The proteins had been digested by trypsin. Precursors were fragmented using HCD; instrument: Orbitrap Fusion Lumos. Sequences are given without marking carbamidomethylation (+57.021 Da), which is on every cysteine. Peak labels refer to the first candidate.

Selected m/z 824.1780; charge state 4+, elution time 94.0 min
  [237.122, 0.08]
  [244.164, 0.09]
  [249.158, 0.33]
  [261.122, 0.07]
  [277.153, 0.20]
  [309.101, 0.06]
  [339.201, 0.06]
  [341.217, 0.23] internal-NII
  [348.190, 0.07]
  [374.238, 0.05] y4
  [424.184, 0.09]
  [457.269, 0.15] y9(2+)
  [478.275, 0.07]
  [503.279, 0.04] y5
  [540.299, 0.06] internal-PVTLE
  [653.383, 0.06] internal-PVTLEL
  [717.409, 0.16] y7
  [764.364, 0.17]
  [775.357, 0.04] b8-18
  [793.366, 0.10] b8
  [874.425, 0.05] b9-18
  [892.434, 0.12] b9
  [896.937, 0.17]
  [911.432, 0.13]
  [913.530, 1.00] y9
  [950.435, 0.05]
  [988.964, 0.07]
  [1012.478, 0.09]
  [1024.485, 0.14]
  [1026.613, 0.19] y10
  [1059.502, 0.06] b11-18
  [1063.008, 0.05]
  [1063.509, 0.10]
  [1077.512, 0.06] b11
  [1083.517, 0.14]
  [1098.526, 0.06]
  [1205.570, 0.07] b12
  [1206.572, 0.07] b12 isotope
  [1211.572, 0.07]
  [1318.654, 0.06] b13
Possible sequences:
1. VAFTGSTEVGQQIMQYATQNIIPVTLELGGK	very likely, 90%
Mods: none | Molecular formula: C146H237N37O47S | Monoisotopic mass: 3292.7013 Da | Precursor mass error: -5.6 ppm | Intensity explained: 52% | Backbone bonds with an ion: 10 of 30 | Neutral mass: 3292.683 Da